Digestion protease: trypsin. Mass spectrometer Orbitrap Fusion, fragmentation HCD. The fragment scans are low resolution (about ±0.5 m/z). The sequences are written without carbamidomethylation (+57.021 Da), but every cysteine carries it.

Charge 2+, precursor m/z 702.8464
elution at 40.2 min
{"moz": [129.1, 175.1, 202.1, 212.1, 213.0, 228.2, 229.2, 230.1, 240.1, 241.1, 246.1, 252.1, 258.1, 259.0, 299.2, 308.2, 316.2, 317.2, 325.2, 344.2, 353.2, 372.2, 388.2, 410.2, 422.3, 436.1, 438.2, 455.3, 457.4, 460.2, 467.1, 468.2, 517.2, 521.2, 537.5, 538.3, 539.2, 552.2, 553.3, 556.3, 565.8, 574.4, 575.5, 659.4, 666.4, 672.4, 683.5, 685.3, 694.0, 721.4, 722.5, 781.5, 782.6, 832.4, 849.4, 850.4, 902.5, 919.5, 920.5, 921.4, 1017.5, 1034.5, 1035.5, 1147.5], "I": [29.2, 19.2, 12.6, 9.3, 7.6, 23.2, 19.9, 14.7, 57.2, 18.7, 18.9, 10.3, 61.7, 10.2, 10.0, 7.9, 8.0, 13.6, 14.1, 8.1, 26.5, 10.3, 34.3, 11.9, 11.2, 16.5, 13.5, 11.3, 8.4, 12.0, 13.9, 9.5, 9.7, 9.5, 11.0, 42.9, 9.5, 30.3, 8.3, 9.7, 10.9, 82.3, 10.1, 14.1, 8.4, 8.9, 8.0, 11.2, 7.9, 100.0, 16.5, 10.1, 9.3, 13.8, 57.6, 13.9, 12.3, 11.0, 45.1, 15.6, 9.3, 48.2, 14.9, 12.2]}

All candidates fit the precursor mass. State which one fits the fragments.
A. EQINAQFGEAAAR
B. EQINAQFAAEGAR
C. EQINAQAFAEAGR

Best fit: A

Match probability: 0.99
Fragment assignments: 175.1 y_1, 228.2 y_2-H2O, 240.1 b_2-H2O, 246.1 y_2, 258.1 b_2, 299.2 y_3-H2O, 317.2 y_3, 353.2 b_3-H2O, 388.2 y_4, 467.1 b_4-H2O, 517.2 y_5, 538.3 b_5-H2O, 556.3 b_5, 574.4 y_6, 575.5 y_6 M+1, 666.4 b_6-H2O, 694.0 p-H2O++, 721.4 y_7, 722.5 y_7 M+1, 832.4 y_8-NH3, 849.4 y_8, 850.4 y_8 M+1, 920.5 y_9, 921.4 y_9 M+1, 1017.5 b_9 or y_10-NH3, 1034.5 y_10, 1035.5 y_10 M+1, 1147.5 y_11